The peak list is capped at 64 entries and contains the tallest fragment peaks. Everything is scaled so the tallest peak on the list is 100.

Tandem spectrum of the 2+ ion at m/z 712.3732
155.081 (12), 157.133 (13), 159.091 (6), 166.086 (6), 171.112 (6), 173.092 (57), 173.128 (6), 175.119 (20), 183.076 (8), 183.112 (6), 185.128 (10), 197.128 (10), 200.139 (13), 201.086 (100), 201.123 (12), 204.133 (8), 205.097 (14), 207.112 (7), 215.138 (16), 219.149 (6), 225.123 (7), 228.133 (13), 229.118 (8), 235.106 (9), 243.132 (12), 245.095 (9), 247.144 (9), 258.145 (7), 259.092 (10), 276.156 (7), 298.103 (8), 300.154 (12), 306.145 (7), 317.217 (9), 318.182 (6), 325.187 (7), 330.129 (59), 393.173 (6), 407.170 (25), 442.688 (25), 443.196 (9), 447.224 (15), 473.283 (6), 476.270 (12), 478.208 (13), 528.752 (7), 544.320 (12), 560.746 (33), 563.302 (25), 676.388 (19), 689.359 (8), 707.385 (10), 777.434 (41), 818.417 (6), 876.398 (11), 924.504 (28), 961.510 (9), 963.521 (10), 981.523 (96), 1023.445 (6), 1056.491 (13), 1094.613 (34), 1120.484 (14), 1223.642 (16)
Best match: AEELGFTLSSIEK
Match probability: 0.90
Competing matches: none
PTMs: none | Elemental formula: C63H102N14O23 | Monoisotopic mass: 1422.7242 Da | Matched intensity: 63% | Bond coverage: 9 of 12 | Measured neutral mass: 1422.732 Da | Residues the ladder does not order: A1-E2, S10-I11, E12-K13
Marked peaks: 171.112 (int(LG)), 173.092 (a2+), 173.128 (int(LS-CO)), 183.076 (b2-H2O+), 183.112 (int(LS-H2O)), 197.128 (int(TL-H2O)), 201.086 (b2+), 201.123 (int(LS)), 205.097 (int(GF)), 215.138 (int(TL)), 225.123 (int(EL-H2O)), 243.132 (int(EL)), 258.145 (y2-H2O+), 259.092 (int(EE)), 276.156 (y2+), 300.154 (int(ELG)), 306.145 (int(GFT)), 318.182 (int(LGF)), 330.129 (b3+), 447.224 (int(ELGF)), 476.270 (y4+), 563.302 (y5+), 676.388 (y6+), 777.434 (y7+), 924.504 (y8+), 963.521 (y9-H2O+), 981.523 (y9+), 1094.613 (y10+), 1223.642 (y11+)

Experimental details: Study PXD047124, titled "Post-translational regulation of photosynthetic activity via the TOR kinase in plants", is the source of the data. The sample material stems from Nicotiana benthamiana. Proteins were cut into peptides with trypsin. Tandem mass spectra were obtained on Q Exactive by means of HCD fragmentation.